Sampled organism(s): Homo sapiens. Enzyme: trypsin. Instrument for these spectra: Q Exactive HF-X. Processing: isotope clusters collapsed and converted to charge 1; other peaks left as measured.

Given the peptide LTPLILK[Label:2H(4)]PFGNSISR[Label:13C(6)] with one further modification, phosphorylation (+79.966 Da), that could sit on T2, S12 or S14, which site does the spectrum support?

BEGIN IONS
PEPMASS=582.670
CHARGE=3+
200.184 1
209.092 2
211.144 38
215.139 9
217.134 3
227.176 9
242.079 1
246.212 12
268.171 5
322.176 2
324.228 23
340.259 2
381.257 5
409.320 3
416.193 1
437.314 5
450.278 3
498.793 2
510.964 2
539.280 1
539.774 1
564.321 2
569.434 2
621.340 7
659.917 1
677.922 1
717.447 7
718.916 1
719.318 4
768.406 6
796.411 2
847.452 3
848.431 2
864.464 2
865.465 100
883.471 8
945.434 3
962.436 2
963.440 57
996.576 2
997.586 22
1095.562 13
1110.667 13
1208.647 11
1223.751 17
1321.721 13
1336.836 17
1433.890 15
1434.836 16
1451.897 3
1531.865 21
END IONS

The ions y2 at 268.171 and y3 at 381.257 fit S12 and not S14. S12, not T2, is consistent with y8 at 963.440, y9 at 1095.562 and y13 at 1531.865. The location is S12: LTPLILK[Label:2H(4)]PFGNS[Phospho]ISR[Label:13C(6)].

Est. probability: 99%
Ion assignments:
- y8-H3PO4, 865.465
- y8, 963.440
- int PL, 211.144
- int PLI, 324.228
- y9-H3PO4, 997.586
- y13, 1531.865
- y11-H3PO4, 1223.751
- y12-H3PO4, 1336.836
- y13-H3PO4, 1433.890
- y9, 1095.562
- y10-H3PO4, 1110.667
- y11, 1321.721
- int LK[Label:2H(4)], 246.212
- y10, 1208.647
- b2, 215.139
- int LI, 227.176
- y6-H3PO4, 621.340
- y13-H3PO4++, 717.447
- y7-H3PO4, 768.406
- int PLIL, 437.314
- y2, 268.171
- y3, 381.257
- y6, 719.318
- y8-H2O, 945.434
- y4-H3PO4, 450.278
- int PLILK[Label:2H(4)], 569.434
- int LIL, 340.259
- y5-H3PO4, 564.321
- y9-H2O++, 539.280
- int PFGN, 416.193
- y9-NH3++, 539.774